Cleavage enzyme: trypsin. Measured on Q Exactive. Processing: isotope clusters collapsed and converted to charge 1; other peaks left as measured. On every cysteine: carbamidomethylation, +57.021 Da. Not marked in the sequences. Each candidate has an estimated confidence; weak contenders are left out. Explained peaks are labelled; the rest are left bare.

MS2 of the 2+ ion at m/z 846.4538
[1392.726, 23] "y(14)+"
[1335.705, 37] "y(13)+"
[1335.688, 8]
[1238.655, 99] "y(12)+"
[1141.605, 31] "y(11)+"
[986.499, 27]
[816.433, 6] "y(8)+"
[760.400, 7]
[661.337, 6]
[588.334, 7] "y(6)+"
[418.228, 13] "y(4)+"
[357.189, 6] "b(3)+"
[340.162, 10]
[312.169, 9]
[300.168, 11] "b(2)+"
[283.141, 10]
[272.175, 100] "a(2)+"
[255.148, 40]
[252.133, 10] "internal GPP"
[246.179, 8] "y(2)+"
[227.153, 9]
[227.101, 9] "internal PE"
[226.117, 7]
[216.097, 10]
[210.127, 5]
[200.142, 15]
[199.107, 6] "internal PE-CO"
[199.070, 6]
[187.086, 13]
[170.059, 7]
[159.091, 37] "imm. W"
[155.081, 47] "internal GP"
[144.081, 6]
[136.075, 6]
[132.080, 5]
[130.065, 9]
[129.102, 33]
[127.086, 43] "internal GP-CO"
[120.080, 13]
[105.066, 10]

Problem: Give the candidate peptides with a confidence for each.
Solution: WIGPPPEVIDAVGDKV
Match confidence: confident, 99%

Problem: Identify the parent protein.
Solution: Pyruvate carboxylase (DASC09_051060, A0AAV5QSU1, Saccharomycopsis crataegensis), residues 124 to 139.

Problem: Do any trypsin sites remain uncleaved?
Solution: Missed cleavage count: 1; located after K15.

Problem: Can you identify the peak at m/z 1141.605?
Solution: Identity of m/z 1141.605: y(11)+ - the last 11 residues (PEVIDAVGDKV), charge 1+.

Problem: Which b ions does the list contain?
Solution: b2 and b3.